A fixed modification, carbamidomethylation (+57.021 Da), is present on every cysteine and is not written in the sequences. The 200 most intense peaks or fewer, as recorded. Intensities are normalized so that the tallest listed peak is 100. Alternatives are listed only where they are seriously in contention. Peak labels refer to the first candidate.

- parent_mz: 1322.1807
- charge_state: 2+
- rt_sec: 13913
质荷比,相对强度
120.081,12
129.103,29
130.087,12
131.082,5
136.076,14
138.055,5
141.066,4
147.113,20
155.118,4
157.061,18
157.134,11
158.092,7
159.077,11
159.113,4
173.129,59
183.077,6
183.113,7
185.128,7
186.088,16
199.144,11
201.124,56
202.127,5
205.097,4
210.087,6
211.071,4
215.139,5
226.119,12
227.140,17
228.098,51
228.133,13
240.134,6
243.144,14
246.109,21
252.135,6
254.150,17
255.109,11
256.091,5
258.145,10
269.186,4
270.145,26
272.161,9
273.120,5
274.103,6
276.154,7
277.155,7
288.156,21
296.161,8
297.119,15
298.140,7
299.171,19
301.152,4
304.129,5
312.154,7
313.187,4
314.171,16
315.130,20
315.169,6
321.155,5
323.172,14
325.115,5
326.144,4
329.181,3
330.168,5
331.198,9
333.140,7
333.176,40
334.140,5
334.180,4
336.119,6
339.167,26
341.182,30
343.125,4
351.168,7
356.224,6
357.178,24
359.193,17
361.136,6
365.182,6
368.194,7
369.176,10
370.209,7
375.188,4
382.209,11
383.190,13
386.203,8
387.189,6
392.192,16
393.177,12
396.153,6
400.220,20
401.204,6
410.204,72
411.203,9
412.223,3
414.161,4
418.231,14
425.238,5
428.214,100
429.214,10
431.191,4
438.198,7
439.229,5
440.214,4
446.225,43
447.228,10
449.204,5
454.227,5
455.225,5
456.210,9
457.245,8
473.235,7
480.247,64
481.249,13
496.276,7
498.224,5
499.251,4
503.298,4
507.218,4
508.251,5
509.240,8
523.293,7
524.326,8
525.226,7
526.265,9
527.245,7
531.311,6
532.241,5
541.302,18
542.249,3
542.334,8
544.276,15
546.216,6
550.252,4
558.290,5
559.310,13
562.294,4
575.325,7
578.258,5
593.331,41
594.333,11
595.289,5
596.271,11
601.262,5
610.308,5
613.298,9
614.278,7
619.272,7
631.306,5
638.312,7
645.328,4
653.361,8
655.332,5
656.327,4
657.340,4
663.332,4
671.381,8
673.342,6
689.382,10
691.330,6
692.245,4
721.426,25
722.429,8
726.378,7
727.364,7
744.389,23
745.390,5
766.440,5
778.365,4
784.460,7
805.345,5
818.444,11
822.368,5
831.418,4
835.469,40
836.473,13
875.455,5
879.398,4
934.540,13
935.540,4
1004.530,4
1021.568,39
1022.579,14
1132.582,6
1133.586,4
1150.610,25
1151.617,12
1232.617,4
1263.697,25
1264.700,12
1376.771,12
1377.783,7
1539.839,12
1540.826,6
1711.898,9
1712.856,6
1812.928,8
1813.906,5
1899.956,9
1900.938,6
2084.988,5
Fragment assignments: 120.08 immonium F | 129.10 y1-H2O | 130.09 y1-NH3 | 131.08 int SA-CO | 136.08 immonium Y | 141.07 int SA-H2O | 147.11 y1 | 157.13 int AI-CO | 158.09 int NA-CO | 159.08 int SA | 173.13 a2 | 183.11 b2-H2O | 185.13 int AI | 186.09 int NA | 201.12 b2 | 202.13 b2 M+1 | 205.10 int FG | 228.10 int SSA-H2O | 228.13 int IN | 243.14 int NK | 246.11 int SSA | 254.15 int SAI-H2O | 255.11 int NAS-H2O | 256.09 int TGN[+0.9840]-H2O | 258.15 y2-H2O | 270.15 b3-H2O | 272.16 int SAI | 273.12 int NAS | 274.10 int TGN[+0.9840] | 276.15 y2 | 277.16 int YL | 288.16 b3 | 299.17 int AIN | 301.15 int SVN | 312.15 int LES-H2O | 315.17 y3-H2O | 330.17 int LES | 333.18 y3 | 334.14 int FGE | 334.18 y3 M+1 | 336.12 int GN[+0.9840]Y | 357.18 b4-H2O | 359.19 int LSSA | 361.14 int STGN[+0.9840] | 370.21 int AINA | 375.19 b4 | 386.20 int SAIN | 418.23 a5 | 428.21 b5-H2O | 429.21 b5-H2O M+1 | 446.23 b5 | 447.23 int LFGE | 449.20 int GN[+0.9840]YL | 480.25 y4 | 481.25 y4 M+1 | 503.30 int NKLF | 531.31 a6 | 541.30 b6-H2O | 559.31 b6 | 575.33 y5-H2O | 593.33 y5 | 594.33 y5 M+1 | 656.33 b7-NH3 | 721.43 y6 | 722.43 y6 M+1 | 726.38 b8-H2O | 727.36 b8-NH3 | 744.39 b8 | 745.39 b8 M+1 | 818.44 y7-NH3 | 831.42 b9 | 835.47 y7 | 836.47 y7 M+1 | 934.54 y8 | 935.54 y8 M+1 | 1021.57 y9 | 1022.58 y9 M+1 | 1150.61 y10 | 1151.62 y10 M+1 | 1263.70 y11 | 1264.70 y11 M+1 | 1376.77 y12 | 1377.78 y12 M+1 | 1539.84 y13 | 1711.90 y15 | 1812.93 y16 | 1899.96 y17
Best match: SLSSAINASTGN[+0.9840]YLLESVNKLFGEK (prob. 0.99)
Chemical formula: C116H187N29O41; Explained intensity: 61%; Bonds covered: 21 of 24; Protein match: Plasminogen activator inhibitor 2 (SERPINB2, P05120); Taxon: Homo sapiens; Precursor neutral mass: 2642.347 Da; Order not fixed by the main ion series: S1-L2, N7-A8, G11-N12

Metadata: Sampled organism(s): Homo sapiens. Experimental condition: material: peripheral blood mononuclear cells; treatment: inflammatory stimulation; extract: cytoplasmic protein fraction; method: Q Exactive, shotgun LC-MS/MS. Digestion was done with trypsin. The data were collected using HCD fragmentation.